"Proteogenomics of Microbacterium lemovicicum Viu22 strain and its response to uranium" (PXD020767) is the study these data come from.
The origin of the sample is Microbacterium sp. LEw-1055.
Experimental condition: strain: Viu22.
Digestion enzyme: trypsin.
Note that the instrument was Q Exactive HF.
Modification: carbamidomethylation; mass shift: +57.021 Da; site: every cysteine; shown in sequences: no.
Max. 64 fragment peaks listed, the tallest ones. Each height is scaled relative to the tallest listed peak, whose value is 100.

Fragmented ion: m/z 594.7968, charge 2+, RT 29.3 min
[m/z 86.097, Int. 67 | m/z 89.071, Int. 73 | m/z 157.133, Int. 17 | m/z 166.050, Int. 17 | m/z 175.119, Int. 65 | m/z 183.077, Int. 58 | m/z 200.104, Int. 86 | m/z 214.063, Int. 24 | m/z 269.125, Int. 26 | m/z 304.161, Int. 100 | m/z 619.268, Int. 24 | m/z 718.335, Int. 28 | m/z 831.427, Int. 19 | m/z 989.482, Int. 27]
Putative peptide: AQSALVEADER
Assignment confidence: 0.99
Alternative assignments: none close
Mods: none
Precursor mass error: +0.7 ppm
Intensity explained: 79%
Backbone bonds with an ion: 6 of 10
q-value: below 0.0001
Neutral mass: 1187.579 Da
Order not fixed by the main ion series: A1-Q2, S3-A4, E7-D9
Matched peaks:
86.097,imm. L/I
175.119,y1
183.077,b2-NH3
200.104,b2
269.125,b3-H2O
304.161,y2
619.268,y5
718.335,y6
831.427,y7
989.482,y9